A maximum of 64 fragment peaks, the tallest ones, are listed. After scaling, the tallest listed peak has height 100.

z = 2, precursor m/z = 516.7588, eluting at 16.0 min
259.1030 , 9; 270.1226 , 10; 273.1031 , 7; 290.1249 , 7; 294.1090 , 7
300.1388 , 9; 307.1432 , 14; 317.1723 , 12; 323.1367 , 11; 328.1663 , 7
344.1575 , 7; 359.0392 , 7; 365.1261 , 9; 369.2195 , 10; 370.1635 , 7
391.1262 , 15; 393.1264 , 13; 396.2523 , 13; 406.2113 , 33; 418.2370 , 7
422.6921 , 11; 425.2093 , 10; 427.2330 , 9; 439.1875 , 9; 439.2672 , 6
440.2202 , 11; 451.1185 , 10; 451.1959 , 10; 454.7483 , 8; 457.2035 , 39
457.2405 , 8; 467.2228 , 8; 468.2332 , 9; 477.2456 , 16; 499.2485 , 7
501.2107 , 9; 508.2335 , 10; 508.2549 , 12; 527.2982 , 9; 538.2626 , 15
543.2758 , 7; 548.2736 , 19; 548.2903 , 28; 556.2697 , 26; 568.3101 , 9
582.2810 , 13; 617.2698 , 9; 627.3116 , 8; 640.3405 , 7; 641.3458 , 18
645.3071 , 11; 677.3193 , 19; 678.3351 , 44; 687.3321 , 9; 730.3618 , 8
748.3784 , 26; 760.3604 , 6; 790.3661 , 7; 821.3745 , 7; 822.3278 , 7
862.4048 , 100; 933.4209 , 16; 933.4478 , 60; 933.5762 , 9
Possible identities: {"VAGGAEAAVC[+57.0215]K": "99%"}
Modifications: carbamidomethylation on C10
Formula: C42H73N13O15S
Calculated monoisotopic mass: 1031.5070 Da
Error: -3.8 ppm
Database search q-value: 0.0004
Precursor neutral mass: 1031.503 Da
Peptide ends: one end was not made by the enzyme
Assignments: 307.1432 = y_2, 406.2113 = y_3, 467.2228 = y_10 2+, 477.2456 = y_4, 508.2549 = precursor-NH3 2+, 538.2626 = b_7-H2O, 548.2903 = y_5, 556.2697 = b_7, 627.3116 = b_8, 677.3193 = y_6, 730.3618 = y_7-H2O, 748.3784 = y_7, 862.4048 = y_9, 933.4478 = y_10

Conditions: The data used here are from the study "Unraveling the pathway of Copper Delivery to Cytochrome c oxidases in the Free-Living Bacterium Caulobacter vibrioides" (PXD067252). The sample derives from Caulobacter vibrioides NA1000. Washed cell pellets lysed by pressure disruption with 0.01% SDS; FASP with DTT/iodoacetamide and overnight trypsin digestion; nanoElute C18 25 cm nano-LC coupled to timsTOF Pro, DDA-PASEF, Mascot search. Recorded for this sample: strain: NA1000; material: whole cells. Protein digestion was performed with trypsin. Measured on timsTOF Pro.